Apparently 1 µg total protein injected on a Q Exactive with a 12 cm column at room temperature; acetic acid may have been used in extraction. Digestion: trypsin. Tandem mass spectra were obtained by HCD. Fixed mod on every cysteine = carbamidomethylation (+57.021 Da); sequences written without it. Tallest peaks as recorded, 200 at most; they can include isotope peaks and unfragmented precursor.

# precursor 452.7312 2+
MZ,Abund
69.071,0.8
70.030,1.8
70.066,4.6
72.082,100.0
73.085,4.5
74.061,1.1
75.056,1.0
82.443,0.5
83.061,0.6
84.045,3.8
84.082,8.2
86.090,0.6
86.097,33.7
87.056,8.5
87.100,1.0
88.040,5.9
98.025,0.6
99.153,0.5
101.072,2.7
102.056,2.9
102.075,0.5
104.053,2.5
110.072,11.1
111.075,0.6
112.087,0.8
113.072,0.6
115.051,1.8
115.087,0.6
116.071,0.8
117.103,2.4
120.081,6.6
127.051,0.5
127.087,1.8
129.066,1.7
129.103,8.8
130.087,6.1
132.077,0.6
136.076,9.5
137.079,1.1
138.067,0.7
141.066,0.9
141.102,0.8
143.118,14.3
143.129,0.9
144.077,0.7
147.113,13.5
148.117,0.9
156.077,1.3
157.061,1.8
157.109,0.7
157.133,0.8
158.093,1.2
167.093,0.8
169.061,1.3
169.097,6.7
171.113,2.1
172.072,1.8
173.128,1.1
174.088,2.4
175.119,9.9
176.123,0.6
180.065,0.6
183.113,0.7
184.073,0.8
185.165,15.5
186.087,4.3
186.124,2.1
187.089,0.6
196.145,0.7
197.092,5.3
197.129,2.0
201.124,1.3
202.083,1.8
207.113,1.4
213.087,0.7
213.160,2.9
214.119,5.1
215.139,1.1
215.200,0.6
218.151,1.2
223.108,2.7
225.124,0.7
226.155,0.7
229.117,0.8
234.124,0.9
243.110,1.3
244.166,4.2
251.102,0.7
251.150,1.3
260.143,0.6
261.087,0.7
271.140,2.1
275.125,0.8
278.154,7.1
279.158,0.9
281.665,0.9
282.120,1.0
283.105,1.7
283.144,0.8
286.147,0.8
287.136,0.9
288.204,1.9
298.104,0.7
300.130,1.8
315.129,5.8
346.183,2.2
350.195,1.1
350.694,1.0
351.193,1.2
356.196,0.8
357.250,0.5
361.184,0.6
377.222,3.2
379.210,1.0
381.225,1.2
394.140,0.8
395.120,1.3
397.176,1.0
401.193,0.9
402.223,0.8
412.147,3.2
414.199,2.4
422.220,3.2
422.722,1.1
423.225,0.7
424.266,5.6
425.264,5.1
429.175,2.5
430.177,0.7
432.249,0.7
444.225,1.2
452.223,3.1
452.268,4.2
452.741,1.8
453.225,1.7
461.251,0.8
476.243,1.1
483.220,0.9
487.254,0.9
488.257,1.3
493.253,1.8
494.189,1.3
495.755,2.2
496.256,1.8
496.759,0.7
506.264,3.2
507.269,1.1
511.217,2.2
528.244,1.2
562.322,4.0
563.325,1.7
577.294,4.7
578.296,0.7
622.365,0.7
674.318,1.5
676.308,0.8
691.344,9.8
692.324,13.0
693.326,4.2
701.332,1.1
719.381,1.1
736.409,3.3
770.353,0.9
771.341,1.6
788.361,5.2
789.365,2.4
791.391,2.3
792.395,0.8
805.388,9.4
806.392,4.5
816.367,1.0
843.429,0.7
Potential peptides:
1) VNGQEVMK (confidence 0.99)
Calculated mass: 903.4484 Da | Error: -0.6 ppm | Cleavages seen: 7 of 7 | Measured neutral mass: 903.448 Da | Termini: one end was not made by the enzyme
Peak labels:
  72.082 Imm-V
  73.085 Imm-V isotope
  84.045 Imm-E-H2O
  84.082 Imm-K-NH3
  87.056 Imm-N
  101.072 Imm-Q
  102.056 Imm-E
  102.075 Imm-Q isotope
  104.053 Imm-M
  129.103 y1-H2O
  130.087 y1-NH3
  147.113 y1
  148.117 y1 isotope
  186.124 a2
  197.092 b2-NH3
  214.119 b2
  260.143 y2-H2O
  271.140 b3
  278.154 y2
  279.158 y2 isotope
  300.130 int. NGQ
  315.129 int. GQE
  377.222 y3
  414.199 int. GQEV
  429.175 int. NGQE
  430.177 int. NGQE isotope
  488.257 y4-H2O
  506.264 y4
  507.269 y4 isotope
  511.217 b5-NH3
  528.244 b5
  674.318 y6-NH3
  691.344 y6
  788.361 y7-NH3
  789.365 y7-NH3 isotope
  805.388 y7
  806.392 y7 isotope